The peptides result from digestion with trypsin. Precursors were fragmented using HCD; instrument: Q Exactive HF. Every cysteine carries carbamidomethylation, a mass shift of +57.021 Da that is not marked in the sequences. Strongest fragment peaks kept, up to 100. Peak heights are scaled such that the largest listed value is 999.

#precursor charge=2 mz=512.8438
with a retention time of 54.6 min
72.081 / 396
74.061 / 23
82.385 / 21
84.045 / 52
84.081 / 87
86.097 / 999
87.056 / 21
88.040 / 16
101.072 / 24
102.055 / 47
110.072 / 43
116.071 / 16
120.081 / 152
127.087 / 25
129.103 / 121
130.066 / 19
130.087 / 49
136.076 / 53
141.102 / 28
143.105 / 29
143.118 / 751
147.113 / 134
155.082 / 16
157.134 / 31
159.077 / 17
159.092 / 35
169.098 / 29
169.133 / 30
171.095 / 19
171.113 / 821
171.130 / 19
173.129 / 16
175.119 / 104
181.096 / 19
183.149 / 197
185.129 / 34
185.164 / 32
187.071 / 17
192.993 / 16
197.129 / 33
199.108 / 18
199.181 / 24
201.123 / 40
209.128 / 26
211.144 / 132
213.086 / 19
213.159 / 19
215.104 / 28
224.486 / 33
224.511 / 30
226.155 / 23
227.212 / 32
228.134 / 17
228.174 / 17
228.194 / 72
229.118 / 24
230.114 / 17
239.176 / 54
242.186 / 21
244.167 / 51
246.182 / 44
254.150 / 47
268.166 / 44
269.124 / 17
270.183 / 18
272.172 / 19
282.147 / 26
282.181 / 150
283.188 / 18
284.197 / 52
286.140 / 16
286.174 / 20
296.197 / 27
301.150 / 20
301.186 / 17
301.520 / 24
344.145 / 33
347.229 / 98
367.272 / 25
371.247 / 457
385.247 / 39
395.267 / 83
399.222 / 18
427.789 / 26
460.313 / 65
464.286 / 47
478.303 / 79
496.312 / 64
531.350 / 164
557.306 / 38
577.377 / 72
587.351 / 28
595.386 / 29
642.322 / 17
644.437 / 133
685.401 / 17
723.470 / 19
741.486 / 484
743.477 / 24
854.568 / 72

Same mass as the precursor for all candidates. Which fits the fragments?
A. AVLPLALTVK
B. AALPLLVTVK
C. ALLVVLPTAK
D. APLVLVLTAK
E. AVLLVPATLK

A: AVLPLALTVK. Per candidate, the matched b and y ions number 12 for A, 3 for B, 2 for C, 5 for D and 7 for E.

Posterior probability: 99%
Ion assignments: imm. L/I (86.097), b2 (171.113), a2 (143.118), y7 (741.486), y7²⁺ (371.247), imm. V (72.081), internal LP-CO (183.149), y5 (531.350), internal PLA (282.181), y1 (147.113), y6 (644.437), internal LP (211.144), y1-H2O (129.103), y3 (347.229), imm. K-NH3 (84.081), internal LPLA (395.267), y8 (854.568), y4 (460.313), internal PLALT (496.312), b3 (284.197), y1-NH3 (130.087), y2 (246.182), internal ALT-H2O (268.166), internal TV (201.123), internal ALTV (385.247), internal LA (185.129), internal VL-CO (185.164), internal LA-CO (157.134), internal PLALTV (595.386), y8²⁺ (427.789), imm. T (74.061), internal ALT (286.174), internal VL (213.159), y7-H2O (723.470), internal TV-CO (173.129)